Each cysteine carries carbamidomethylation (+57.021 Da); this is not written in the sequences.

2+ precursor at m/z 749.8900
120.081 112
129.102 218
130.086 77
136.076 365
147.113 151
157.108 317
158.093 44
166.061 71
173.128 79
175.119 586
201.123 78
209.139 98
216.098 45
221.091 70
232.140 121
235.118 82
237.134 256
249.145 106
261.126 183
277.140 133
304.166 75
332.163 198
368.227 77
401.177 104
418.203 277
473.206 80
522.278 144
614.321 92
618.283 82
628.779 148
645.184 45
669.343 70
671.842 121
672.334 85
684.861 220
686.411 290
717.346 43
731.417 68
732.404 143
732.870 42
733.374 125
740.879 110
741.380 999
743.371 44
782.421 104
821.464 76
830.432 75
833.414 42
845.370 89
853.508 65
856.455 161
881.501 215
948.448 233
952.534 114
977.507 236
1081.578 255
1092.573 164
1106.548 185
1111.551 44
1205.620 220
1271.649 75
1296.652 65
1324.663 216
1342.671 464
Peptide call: RHVEFLVAENER
Certainty: 99%
Formula: C65H103N21O20 | Precursor error: -2.3 ppm | Matched intensity: 57% | Source protein: Nuclear receptor-binding factor 2 (NRBF2, Q96F24) | Protein's organism: Homo sapiens | Stretches of unproven order: none
Peaks accounted for: parent-NH3 2+ = 741.380 | y1 = 175.119 | y11 = 1342.671 | y1-H2O = 157.108 | y3 = 418.203 | internal HV = 237.134 | b9 = 1081.578 | y8 = 977.507 | y10 = 1205.620 | b11 = 1324.663 | b7 = 881.501 | y9 = 1106.548 | b4 = 522.278 | b2-NH3 = 277.140 | y11 2+ = 671.842 | b8 = 952.534 | Imm-F = 120.081 | parent-H2O 2+ = 740.879 | y3-NH3 = 401.177 | b6 = 782.421 | internal HV-CO = 209.139 | y5 = 618.283 | y2 = 304.166 | y7 = 830.432 | b5 = 669.343 | a7 = 853.508 | y1-NH3 = 158.093 | y6 = 717.346

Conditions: Species sampled: Homo sapiens. Recorded for this sample: run type: fraction series; strain: HEK293; material: cells; dose: 250 µg peptide; fraction: 04. The digesting enzyme was trypsin. Fragmentation technique: HCD.